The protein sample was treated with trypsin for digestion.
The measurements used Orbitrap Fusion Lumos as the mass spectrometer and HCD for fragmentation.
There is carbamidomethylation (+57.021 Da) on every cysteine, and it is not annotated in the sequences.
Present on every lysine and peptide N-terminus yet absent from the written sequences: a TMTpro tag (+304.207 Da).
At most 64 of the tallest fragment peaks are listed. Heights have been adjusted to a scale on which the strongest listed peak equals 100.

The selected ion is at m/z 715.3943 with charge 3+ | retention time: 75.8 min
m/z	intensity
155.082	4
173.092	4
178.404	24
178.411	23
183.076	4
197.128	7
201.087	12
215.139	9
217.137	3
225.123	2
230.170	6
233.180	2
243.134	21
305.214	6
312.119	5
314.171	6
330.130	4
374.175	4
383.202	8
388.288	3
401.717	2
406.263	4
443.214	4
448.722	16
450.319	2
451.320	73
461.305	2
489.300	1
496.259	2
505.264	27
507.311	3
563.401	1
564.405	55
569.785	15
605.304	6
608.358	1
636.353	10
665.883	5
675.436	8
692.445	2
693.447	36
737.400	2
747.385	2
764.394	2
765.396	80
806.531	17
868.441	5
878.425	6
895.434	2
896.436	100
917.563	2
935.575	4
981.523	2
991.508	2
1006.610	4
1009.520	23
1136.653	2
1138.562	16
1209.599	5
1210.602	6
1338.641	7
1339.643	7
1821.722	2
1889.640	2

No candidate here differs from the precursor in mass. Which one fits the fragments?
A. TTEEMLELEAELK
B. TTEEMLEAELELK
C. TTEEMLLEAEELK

Result: B, TTEEMLEAELELK. Matched b and y ions per candidate: 11 for A, 15 for B and 9 for C.

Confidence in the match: confident, 99%
Assignments: y(1) 451.320 | y(2) 564.405 | y(3) 693.447 | y(4) 806.531 | y(5) 935.575 | y(6) 1006.610 | b(1) 406.263 | b(2) 507.311 | b(3) 636.353 | b(4) 765.396 | b(5) 896.436 | b(6) 1009.520 | b(7) 1138.562 | b(8) 1209.599 | b(9) 1338.641 | y(3)-H2O 675.436 | y(5)-H2O 917.563 | b(2)-H2O 489.300 | b(4)-H2O 747.385 | b(5)-H2O 878.425 | b(6)-H2O 991.508 | a(3) 608.358 | a(4) 737.400 | a(5) 868.441 | a(6) 981.523 | internal-EA-CO 173.092 | internal-EA-H2O 183.076 | internal-EA 201.087 | internal-LE-CO 215.139 | internal-LE-H2O 225.123 | internal-LE 243.134 | internal-EAE-H2O 312.119 | internal-LEA 314.171 | internal-EAE 330.130 | internal-EML 374.175 | internal-LEAE 443.214 | intact tag 305.214 | b(8) isotope 1210.602 | b(9) isotope 1339.643